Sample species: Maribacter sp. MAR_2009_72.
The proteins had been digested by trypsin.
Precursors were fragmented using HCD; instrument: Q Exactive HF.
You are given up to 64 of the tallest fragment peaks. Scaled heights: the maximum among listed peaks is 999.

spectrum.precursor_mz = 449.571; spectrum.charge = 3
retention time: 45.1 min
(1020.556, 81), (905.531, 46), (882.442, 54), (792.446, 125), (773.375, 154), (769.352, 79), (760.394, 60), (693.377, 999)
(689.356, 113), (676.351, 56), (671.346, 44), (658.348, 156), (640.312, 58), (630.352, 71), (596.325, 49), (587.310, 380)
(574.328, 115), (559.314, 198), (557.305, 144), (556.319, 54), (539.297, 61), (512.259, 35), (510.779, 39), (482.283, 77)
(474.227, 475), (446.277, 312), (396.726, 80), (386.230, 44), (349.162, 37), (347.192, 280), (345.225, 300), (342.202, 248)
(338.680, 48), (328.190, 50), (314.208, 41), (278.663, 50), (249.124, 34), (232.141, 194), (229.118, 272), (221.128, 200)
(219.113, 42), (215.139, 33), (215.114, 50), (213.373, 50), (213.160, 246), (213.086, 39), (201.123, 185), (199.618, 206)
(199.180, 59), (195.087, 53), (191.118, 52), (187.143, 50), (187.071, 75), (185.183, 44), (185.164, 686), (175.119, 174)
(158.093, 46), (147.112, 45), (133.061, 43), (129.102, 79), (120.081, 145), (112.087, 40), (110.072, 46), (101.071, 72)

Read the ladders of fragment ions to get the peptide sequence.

Charge 3+ and m/z 449.571 put the neutral mass of the precursor at 1345.691 Da.

y ladder, read from the C-terminal end, beginning with water plus a proton (19.018):
y1 175.119: +156.101 = R
y2 232.141: +57.022 = G
y3 345.225: +113.084 = L/I
y4 446.277: +101.052 = T
y5 574.328: +128.051 = Q
y6 689.356: +115.028 = D
y7 760.394: +71.038 = A
Spacing between the final y ion and MH+: 586.30 = unidentified residues

b series read N-terminus first; origin at a proton (1.007):
b ion 474.227: +473.220 = unidentified residues
b ion 587.310: +113.083 = L/I
b ion 658.348: +71.038 = A
b ion 773.375: +115.027 = D

Partial sequence: <gap 473.220>LADQTLGR. L = Leu or Ile.

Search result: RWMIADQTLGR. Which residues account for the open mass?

473.220: RWM, 473.221 by calculation
Calculated mass 1345.692 Da; observed 1345.691 Da.

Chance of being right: 0.99
Peak annotations: imm. Q = 101.071; imm. R-NH3 = 112.087; y1-NH3 = 158.093; y1 = 175.119; y2-NH3 = 215.114; y2 = 232.141; y5-H2O++ = 278.663; y3 = 345.225; y4 = 446.277; b3 = 474.227; y5-H2O = 556.319; y5-NH3 = 557.305; a4 = 559.314; y5 = 574.328; b4 = 587.310; a5 = 630.352; b5 = 658.348; y6-H2O = 671.346; y6 = 689.356; y7 = 760.394; b6 = 773.375
Looks chimeric with: VIIDIVPNHVAR [z=3] - b2 = 213.160; y4 = 482.283; y5 = 596.325; y6 = 693.377; y7 = 792.446; y8 = 905.531; y9 = 1020.556